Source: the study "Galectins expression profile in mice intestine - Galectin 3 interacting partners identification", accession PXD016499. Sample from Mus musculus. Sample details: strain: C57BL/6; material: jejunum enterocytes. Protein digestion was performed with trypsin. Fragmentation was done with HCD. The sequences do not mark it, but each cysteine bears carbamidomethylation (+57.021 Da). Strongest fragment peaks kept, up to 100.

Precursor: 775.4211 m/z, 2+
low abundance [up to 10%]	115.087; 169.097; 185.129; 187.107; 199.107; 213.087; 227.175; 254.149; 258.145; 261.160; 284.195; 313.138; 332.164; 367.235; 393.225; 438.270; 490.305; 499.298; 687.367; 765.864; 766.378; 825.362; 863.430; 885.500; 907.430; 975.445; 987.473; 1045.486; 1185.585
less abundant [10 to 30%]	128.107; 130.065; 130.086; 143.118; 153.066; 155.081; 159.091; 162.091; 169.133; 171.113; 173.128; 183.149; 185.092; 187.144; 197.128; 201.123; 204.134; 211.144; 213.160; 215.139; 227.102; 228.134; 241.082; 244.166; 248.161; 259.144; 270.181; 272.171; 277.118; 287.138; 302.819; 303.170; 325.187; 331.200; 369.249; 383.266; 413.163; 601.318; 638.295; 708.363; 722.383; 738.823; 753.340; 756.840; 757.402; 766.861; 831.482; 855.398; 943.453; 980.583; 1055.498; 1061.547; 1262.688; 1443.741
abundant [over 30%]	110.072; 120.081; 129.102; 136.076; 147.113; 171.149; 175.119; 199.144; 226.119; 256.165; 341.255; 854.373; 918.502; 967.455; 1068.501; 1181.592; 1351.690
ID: VVGLITITDCFSPK, 99%
Modifications: only the fixed ones | Theoretical neutral mass: 1548.8222 Da | Mass error: +3.5 ppm | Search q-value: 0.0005 | Protein: Trafficking protein particle complex subunit 9 (Trappc9, Q3U0M1) | Residues: 77-90 | Precursor neutral mass: 1548.828 Da | Order not fixed by the main ion series: T8-D9, C10-F11
Labelled peaks: immonium F at 120.081; y1-H2O at 129.102; y1-NH3 at 130.086; y1 at 147.113; a2 at 171.149; b2 at 199.144; y2 at 244.166; b3 at 256.165; VGL internal at 270.181; GLI internal at 284.195; y3 at 331.200; a4 at 341.255; b4 at 369.249; VGLI internal at 383.266; y5 at 638.295; y7 at 854.373; y8 at 967.455; y9 at 1068.501; y10 at 1181.592; y12 at 1351.690